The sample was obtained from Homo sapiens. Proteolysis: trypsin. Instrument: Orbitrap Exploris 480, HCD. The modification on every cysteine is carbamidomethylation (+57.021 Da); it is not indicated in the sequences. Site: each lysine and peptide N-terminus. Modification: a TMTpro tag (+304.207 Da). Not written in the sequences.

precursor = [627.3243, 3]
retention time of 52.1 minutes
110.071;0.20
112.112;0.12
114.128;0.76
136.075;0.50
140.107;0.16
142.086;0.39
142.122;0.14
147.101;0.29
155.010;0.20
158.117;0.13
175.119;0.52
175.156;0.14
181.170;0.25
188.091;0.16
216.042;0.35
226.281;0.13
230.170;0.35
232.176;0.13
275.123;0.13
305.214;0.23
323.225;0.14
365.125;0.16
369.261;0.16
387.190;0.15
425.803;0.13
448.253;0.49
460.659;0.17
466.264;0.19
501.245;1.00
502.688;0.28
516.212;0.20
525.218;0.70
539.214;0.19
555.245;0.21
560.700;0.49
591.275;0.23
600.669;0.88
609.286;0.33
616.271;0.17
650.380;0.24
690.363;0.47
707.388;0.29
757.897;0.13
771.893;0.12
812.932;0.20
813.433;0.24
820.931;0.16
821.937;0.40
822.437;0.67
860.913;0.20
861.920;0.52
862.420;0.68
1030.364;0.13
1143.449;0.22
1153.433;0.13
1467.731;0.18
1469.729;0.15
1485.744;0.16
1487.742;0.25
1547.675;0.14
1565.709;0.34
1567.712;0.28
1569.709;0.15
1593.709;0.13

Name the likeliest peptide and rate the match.
KIY(ph)NGDYYR (near certain)

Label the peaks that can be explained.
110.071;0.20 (unassigned)
112.112;0.12 (unassigned)
114.128;0.76 (unassigned)
136.075;0.50 (Imm-Y)
140.107;0.16 (unassigned)
142.086;0.39 (unassigned)
142.122;0.14 (unassigned)
147.101;0.29 (unassigned)
155.010;0.20 (unassigned)
158.117;0.13 (unassigned)
175.119;0.52 (y1)
175.156;0.14 (unassigned)
181.170;0.25 (unassigned)
188.091;0.16 (unassigned)
216.042;0.35 (Imm-Y(ph))
226.281;0.13 (unassigned)
230.170;0.35 (unassigned)
232.176;0.13 (unassigned)
275.123;0.13 (unassigned)
305.214;0.23 (intact tag)
323.225;0.14 (unassigned)
365.125;0.16 (unassigned)
369.261;0.16 (b1 2+)
387.190;0.15 (unassigned)
425.803;0.13 (b2 2+)
448.253;0.49 (unassigned)
460.659;0.17 (unassigned)
466.264;0.19 (unassigned)
501.245;1.00 (y3)
502.688;0.28 (unassigned)
516.212;0.20 (unassigned)
525.218;0.70 (unassigned)
539.214;0.19 (unassigned)
555.245;0.21 (unassigned)
560.700;0.49 (unassigned)
591.275;0.23 (unassigned)
600.669;0.88 (unassigned)
609.286;0.33 (unassigned)
616.271;0.17 (y4)
650.380;0.24 (unassigned)
690.363;0.47 (b6 2+)
707.388;0.29 (unassigned)
757.897;0.13 (unassigned)
771.893;0.12 (b7 2+)
812.932;0.20 (unassigned)
813.433;0.24 (unassigned)
820.931;0.16 (unassigned)
821.937;0.40 (unassigned)
822.437;0.67 (unassigned)
860.913;0.20 (unassigned)
861.920;0.52 (unassigned)
862.420;0.68 (unassigned)
1030.364;0.13 (y7)
1143.449;0.22 (y8)
1153.433;0.13 (unassigned)
1467.731;0.18 (unassigned)
1469.729;0.15 (unassigned)
1485.744;0.16 (unassigned)
1487.742;0.25 (unassigned)
1547.675;0.14 (unassigned)
1565.709;0.34 (unassigned)
1567.712;0.28 (unassigned)
1569.709;0.15 (unassigned)
1593.709;0.13 (unassigned)